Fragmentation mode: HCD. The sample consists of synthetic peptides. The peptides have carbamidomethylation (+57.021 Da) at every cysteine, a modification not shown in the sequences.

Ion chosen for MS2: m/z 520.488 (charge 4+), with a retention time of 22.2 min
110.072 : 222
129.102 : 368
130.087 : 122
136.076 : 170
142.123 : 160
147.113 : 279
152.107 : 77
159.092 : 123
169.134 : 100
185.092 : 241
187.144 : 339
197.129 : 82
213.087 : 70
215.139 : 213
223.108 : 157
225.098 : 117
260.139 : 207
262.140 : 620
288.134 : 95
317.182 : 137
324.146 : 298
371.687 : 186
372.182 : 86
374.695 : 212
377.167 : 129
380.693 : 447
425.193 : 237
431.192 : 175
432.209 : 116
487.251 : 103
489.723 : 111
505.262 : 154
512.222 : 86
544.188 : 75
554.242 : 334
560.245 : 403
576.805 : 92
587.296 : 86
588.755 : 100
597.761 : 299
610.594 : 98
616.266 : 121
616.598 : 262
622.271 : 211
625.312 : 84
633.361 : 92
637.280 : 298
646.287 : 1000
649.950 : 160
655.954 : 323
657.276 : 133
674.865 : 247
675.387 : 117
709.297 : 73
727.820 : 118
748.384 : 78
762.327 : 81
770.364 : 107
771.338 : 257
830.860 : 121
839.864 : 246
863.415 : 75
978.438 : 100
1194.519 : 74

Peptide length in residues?
The peptide has 17 residues.

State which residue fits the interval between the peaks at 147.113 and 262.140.
Taking the difference yields 115.027, in agreement with aspartate (D), residue mass 115.027.

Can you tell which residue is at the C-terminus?
K (lysine).

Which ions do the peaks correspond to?
147.113 -> y1; 262.140 -> y2; 377.167 -> y3; 505.262 -> y4; 633.361 -> y5; 317.182 -> y5++; 748.384 -> y6; 374.695 -> y6++; 863.415 -> y7; 432.209 -> y7++; 978.438 -> y8; 489.723 -> y8++; 554.242 -> y9++; 1194.519 -> y10; 597.761 -> y10++; 646.287 -> y11++; 431.192 -> y11+++; 727.820 -> y12++; 771.338 -> y13++; 839.864 -> y14++; 560.245 -> y14+++; 622.271 -> y15+++; 655.954 -> y16+++; 215.139 -> b2; 625.312 -> b5; 129.102 -> y1-H2O; 130.087 -> y1-NH3; 487.251 -> y4-H2O; 588.755 -> y10-H2O++; 637.280 -> y11-H2O++; 762.327 -> y13-H2O++; 830.860 -> y14-H2O++; 197.129 -> b2-H2O; 770.364 -> b6-H2O; 657.276 -> b11-H2O++; 187.144 -> a2; 185.092 -> internal-PS; 225.098 -> internal-HS; 260.139 -> internal-TW-CO; 288.134 -> internal-TW; 324.146 -> internal-WH; 425.193 -> internal-TWH; 512.222 -> internal-TWHS; 544.188 -> internal-PSEDD; 110.072 -> imm. H; 136.076 -> imm. Y; 159.092 -> imm. W

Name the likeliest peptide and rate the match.
#1 LTWHSYPSEDDDKKDDK 0.99

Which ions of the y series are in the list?
y1, y2, y3, y4, y5, y6, y7, y8, y9, y10, y11, y12, y13, y14, y15 and y16.

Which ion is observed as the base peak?
The peak at m/z 646.287 is y11++: the last 11 residues (PSEDDDKKDDK), charge 2+.